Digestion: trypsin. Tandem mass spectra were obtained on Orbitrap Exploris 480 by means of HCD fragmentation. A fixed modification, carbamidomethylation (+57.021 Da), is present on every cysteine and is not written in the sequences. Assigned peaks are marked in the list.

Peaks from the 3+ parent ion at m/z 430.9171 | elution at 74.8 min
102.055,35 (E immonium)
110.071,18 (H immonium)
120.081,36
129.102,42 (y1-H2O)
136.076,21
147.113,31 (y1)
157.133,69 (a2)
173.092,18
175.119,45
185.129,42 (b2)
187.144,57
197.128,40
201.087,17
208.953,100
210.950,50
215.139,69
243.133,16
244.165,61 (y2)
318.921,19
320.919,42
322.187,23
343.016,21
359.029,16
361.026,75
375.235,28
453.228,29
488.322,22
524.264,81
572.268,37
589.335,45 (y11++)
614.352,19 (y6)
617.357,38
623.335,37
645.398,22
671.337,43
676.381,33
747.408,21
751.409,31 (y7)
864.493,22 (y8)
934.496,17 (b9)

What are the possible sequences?
IAEILHEAGLPK (confidence 99%)
Looks chimeric with: KDEAAGVVAMFR [z=3] - 175.119: y1; 322.187: y2; 453.228: y3; 524.264: y4; 572.268: b6; 623.335: y5; 671.337: b7